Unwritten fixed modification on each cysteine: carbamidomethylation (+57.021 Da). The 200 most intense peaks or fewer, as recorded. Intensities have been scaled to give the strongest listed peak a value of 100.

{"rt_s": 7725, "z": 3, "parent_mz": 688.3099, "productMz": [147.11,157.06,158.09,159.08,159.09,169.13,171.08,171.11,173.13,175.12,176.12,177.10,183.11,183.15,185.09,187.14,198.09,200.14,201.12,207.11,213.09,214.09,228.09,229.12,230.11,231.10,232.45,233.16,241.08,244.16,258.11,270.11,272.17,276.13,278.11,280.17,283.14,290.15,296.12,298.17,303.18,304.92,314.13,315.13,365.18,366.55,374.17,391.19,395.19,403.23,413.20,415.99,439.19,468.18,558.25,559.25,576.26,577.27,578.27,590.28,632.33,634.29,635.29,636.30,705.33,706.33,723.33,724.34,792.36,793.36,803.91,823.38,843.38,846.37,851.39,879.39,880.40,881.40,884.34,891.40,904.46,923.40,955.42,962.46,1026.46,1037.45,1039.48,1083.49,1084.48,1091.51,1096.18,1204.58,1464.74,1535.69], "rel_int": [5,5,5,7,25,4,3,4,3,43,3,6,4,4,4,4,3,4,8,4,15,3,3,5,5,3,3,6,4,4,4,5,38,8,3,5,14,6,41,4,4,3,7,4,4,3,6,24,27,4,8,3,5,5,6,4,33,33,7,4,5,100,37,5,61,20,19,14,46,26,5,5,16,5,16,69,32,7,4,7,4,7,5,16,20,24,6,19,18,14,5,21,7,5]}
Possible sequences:
1. DPTVYFQEGFSSAGWTDR (confidence 0.99)
PTMs: none
Formula: C93H127N23O31
Mass error: +0.5 ppm
Matched intensity: 72%
Backbone bonds with an ion: 16 of 17
Neutral mass: 2061.908 Da
Specificity: one end was not made by the enzyme
Matched peaks: 175.12 = y1, 290.15 = y2, 391.19 = y3, 577.27 = y4, 634.29 = y5, 705.33 = y6, 792.36 = y7, 879.39 = y8, 1026.46 = y9, 1083.49 = y10, 213.09 = b2, 314.13 = b3, 413.20 = b4, 576.26 = b5, 723.33 = b6, 851.39 = b7, 1037.45 = b9, 158.09 = y1-NH3, 374.17 = y3-NH3, 296.12 = b3-H2O, 395.19 = b4-H2O, 558.25 = b5-H2O, 185.09 = a2, 159.08 = SA internal, 173.13 = TV-CO internal, 183.11 = TV-H2O internal, 201.12 = TV internal, 230.11 = QE-CO internal, 258.11 = QE internal, 276.13 = FQ internal, 280.17 = PTV-H2O internal, 298.17 = PTV internal, 439.19 = YFQ internal, 159.09 = imm W, 176.12 = y1 M+1, 578.27 = y4 M+1, 635.29 = y5 M+1, 636.30 = y5 M+2, 706.33 = y6 M+1, 724.34 = b6 M+1, 793.36 = y7 M+1, 880.40 = y8 M+1, 881.40 = y8 M+2

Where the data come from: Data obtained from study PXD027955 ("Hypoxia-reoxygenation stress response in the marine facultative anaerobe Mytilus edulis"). Species: Mytilus edulis. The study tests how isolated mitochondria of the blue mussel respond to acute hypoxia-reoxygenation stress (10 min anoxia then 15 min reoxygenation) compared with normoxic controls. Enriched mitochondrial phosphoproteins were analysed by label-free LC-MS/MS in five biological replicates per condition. Recorded for this sample: material: digestive gland mitochondria; extract: phosphoprotein enrichment; treatment: hypoxia-reoxygenation (10 min anoxia, 15 min reoxygenation). Protein cleavage by trypsin. The peptides were measured on Q Exactive.